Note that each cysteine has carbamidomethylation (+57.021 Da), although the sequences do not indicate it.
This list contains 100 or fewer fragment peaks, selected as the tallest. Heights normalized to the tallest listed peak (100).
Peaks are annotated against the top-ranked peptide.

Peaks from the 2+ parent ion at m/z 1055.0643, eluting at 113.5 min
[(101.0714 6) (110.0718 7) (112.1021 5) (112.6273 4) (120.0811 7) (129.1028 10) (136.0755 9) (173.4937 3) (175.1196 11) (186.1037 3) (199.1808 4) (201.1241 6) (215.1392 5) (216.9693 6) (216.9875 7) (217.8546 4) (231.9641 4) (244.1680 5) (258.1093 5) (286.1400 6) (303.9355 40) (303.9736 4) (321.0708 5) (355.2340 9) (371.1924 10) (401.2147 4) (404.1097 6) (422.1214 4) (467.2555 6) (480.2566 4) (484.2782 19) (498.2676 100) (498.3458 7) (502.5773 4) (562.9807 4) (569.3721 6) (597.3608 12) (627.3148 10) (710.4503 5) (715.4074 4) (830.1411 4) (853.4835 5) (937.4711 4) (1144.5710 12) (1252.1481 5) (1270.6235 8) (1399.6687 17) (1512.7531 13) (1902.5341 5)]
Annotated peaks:
* 101.07 = imm(Q)
* 175.12 = y1+
* 199.18 = a2+
* 201.12 = internal-SL
* 258.11 = internal-QE
* 355.23 = b3+
* 371.19 = internal-LQE
* 401.21 = y3+
* 467.26 = b4-NH3+
* 480.26 = y4-H2O+
* 484.28 = b4+
* 498.27 = y4+
* 597.36 = b5+
* 627.31 = y5+
* 710.45 = b6+
* 853.48 = y7+
* 1270.62 = y11+
* 1399.67 = y12+
* 1512.75 = y13+
Suggested sequence: LLQEILENSESLLEPPER (99%)
PTMs: none; Elemental formula: C92H153N23O33; Monoisotopic mass: 2108.1001 Da; Bonds covered: 10 of 17; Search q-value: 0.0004; Source protein: Junctophilin-2 (Jph2, Q9ET78); Taxon: Mus musculus; Precursor neutral mass: 2108.114 Da; Order not shown by the fragments: L1-Q3, N8-S11, P16-E17

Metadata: The sample was obtained from Mus musculus. Conditions of this sample: genotype: wild type; health: healthy. Cleavage enzyme: trypsin. Spectra were recorded on Q Exactive HF-X using HCD fragmentation.